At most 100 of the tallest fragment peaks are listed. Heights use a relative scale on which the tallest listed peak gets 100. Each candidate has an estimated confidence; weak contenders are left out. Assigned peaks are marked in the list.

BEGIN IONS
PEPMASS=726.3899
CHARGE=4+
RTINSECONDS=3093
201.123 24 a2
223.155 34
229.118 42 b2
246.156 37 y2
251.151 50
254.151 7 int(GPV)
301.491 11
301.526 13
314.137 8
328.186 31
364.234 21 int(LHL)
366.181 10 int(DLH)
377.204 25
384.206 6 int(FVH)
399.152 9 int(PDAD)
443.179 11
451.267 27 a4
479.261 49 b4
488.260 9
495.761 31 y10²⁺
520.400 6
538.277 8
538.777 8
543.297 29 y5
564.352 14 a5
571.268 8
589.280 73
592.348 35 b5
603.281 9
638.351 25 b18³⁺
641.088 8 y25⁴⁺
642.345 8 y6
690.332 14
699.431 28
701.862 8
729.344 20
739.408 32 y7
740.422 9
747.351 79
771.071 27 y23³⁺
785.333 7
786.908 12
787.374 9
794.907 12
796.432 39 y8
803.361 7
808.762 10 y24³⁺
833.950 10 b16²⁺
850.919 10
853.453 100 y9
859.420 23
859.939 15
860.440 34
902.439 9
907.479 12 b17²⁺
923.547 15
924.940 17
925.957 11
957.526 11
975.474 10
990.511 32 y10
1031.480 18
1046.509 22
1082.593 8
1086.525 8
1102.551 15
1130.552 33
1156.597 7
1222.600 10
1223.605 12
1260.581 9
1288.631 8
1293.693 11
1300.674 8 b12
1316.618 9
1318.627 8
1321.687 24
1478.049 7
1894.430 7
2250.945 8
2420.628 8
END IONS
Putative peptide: IDLHLPDADGPRPAVVFVHGGPVPAEAR, fairly confident, 90%
Modifications: none | Mass error: +1.9 ppm | Intensity explained: 42% | Cleavages seen: 14 of 27 | Residues whose order the peaks leave open: I1-D2, P6-R12, P13-V16, P24-E26, A27-R28

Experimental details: The sample was sourced from Streptomyces peucetius subsp. caesius. Enzyme used for proteolysis: trypsin. Mass spectrometer Q Exactive HF, fragmentation HCD.